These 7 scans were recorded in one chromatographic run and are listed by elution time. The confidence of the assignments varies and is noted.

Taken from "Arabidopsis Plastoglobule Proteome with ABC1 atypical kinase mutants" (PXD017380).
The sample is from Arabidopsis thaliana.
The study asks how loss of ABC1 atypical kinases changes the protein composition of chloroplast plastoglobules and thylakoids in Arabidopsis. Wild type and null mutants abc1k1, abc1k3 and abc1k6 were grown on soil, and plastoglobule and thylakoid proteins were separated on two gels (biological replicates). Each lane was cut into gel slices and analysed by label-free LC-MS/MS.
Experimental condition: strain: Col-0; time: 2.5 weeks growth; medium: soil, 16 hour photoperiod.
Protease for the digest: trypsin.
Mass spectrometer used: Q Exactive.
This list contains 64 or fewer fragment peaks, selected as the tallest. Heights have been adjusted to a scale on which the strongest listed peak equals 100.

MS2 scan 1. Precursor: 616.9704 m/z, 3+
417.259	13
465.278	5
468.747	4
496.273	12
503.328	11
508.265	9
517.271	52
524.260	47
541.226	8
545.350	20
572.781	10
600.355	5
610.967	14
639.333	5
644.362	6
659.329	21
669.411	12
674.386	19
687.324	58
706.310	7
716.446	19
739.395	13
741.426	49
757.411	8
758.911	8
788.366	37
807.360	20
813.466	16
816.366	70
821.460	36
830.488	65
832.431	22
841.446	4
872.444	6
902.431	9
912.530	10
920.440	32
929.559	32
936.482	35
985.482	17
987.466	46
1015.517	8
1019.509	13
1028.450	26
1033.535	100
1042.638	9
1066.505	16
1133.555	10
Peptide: NRD[Dehydrated]GVYEPDFEKLER
Chance of being right: 0.85
Alternative assignments: other (prob. 0.15)
Modified residues: dehydration on D3 | Bonds covered: 7 of 14 | Residues the ladder does not order: N1-V5, K12-R15
Fragment ions: y7(2+) = 468.747; y8-H2O(2+) = 508.265; y8(2+) = 517.271; b5 = 524.260; y4 = 545.350; y9-H2O(2+) = 572.781; parent-H2O(3+) = 610.967; a6 = 659.329; y5 = 674.386; b6 = 687.324; b7 = 816.366; y6 = 821.460; y7 = 936.482; y8-H2O = 1015.517; b9 = 1028.450; y8 = 1033.535

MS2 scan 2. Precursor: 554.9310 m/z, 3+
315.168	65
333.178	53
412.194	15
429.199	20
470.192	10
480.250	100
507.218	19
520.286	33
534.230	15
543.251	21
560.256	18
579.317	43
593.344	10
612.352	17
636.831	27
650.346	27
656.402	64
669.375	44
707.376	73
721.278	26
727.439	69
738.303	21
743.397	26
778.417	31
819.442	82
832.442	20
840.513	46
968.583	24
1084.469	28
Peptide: KLENNDFAGAVFEGK plus an aluminium ion in place of three protons (+23.958 Da), site not determined
Chance of being right: 0.90
Fragment ions: y3-H2O = 315.168; y3 = 333.178; b8-NH3(2+) = 470.192; y4 = 480.250; b9(2+) = 507.218; b10-NH3(2+) = 534.230; y5 = 579.317; y7 = 707.376; b6-NH3 = 721.278; b6 = 738.303; y8 = 778.417; b10 = 1084.469

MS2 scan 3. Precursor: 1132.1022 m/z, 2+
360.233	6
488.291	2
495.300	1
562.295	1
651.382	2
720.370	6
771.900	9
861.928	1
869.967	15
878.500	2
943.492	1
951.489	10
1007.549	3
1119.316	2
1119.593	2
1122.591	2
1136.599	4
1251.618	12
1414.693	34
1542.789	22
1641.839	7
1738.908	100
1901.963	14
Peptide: LFVYPVKYDEENIYISIR picked at isotope +2
Chance of being right: 0.99
Modified residues: none | Bonds covered: 10 of 17 | Residues the ladder does not order: L1-V3, N12-I13, Y14-R18
Fragment ions: b3 = 360.233; int(YPVK) = 488.291; y5 = 651.382; y12(2+) = 771.900; y14(2+) = 869.967; y7 = 878.500; y15(2+) = 951.489; y8 = 1007.549; parent-NH3(2+) = 1122.591; y9 = 1136.599; y10 = 1251.618; y11 = 1414.693; y12 = 1542.789; y13 = 1641.839; y14 = 1738.908; y15 = 1901.963

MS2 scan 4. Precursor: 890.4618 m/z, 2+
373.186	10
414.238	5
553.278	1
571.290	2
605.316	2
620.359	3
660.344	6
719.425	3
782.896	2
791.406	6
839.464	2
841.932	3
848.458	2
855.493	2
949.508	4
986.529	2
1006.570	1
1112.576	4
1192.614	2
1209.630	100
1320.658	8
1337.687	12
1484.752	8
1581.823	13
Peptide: PTPFQPYTEVFGIQR
Chance of being right: 0.99
Modified residues: none | Bonds covered: 10 of 14 | Residues the ladder does not order: F11-R15
Fragment ions: int(PFQ) = 373.186; b5-H2O = 553.278; b5 = 571.290; y10(2+) = 605.316; y5 = 620.359; y11-H2O(2+) = 660.344; y6 = 719.425; y13-NH3(2+) = 782.896; y13(2+) = 791.406; y14(2+) = 841.932; y7 = 848.458; y8 = 949.508; y9 = 1112.576; y10-NH3 = 1192.614; y10 = 1209.630; y11-NH3 = 1320.658; y11 = 1337.687; y12 = 1484.752; y13 = 1581.823

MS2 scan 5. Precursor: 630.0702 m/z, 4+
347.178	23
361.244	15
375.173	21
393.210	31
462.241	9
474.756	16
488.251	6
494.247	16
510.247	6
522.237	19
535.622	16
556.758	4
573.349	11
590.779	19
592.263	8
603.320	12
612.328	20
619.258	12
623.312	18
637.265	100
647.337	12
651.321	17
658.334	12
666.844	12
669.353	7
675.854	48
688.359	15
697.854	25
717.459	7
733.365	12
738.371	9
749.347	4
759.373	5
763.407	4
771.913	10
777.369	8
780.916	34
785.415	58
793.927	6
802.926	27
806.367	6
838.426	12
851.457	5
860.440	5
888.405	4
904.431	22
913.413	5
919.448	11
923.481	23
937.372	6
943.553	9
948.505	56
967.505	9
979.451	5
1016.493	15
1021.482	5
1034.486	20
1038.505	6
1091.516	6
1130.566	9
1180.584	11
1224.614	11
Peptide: IYPGGYFDPLGLAADPEKLDTLK plus an aluminium ion in place of three protons (+23.958 Da), site not determined
Chance of being right: 0.90
Fragment ions: y3 = 361.244; b5 = 488.251; y15(3+) = 535.622; b6 = 651.321; y12(2+) = 669.353; y13(2+) = 697.854; y6 = 717.459; y15-H2O(2+) = 793.927; y15(2+) = 802.926; y16(2+) = 860.440; b8 = 913.413; y8 = 967.505; b19(2+) = 1021.482; b11 = 1180.584; y11 = 1224.614

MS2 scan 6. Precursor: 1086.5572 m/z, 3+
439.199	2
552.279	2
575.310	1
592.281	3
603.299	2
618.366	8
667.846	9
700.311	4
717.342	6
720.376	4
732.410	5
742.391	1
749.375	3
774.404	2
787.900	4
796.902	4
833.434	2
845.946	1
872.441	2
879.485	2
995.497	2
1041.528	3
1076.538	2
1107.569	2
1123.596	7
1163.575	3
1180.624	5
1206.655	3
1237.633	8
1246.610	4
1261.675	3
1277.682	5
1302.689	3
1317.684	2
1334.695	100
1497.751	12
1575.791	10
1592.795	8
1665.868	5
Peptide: QYFLGLEK[Carbamidomethyl]GLAGSGNPAYPGGPFFNPLGFGK
Chance of being right: 0.30
Alternative assignments: QYFLGLE[Carbamidomethyl]KGLAGSGNPAYPGGPFFNPLGFGK (prob. 0.05); other (prob. 0.65)
These differ only in where the modification sits.
Fragment ions, assuming the first: b3 = 439.199; b4 = 552.279; b5-NH3 = 592.281; y6 = 618.366; b12(2+) = 667.846; y7 = 732.410; y14(2+) = 749.375; b15-H2O(2+) = 787.900; b15(2+) = 796.902; y16(2+) = 833.434; b17-NH3(2+) = 872.441; y8 = 879.485; b9-NH3 = 1076.538; b22-H2O(2+) = 1107.569; y10 = 1123.596; y11-NH3 = 1163.575; y11 = 1180.624; b10 = 1206.655; y12 = 1237.633; b11 = 1277.682; b12-NH3 = 1317.684; b12 = 1334.695; y14 = 1497.751; b15-NH3 = 1575.791; b15 = 1592.795; y16 = 1665.868

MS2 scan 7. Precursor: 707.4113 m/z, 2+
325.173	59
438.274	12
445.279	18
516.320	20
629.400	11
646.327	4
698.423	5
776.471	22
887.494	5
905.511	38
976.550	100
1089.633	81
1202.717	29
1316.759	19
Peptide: PNILAEFIAGQLK
Chance of being right: 0.99
Modified residues: none | Bonds covered: 9 of 12 | Residues the ladder does not order: G10-K13
Fragment ions: b4 = 438.274; y4 = 445.279; y5 = 516.320; y6 = 629.400; y7 = 776.471; y8-H2O = 887.494; y8 = 905.511; y9 = 976.550; y10 = 1089.633; y11 = 1202.717; y12 = 1316.759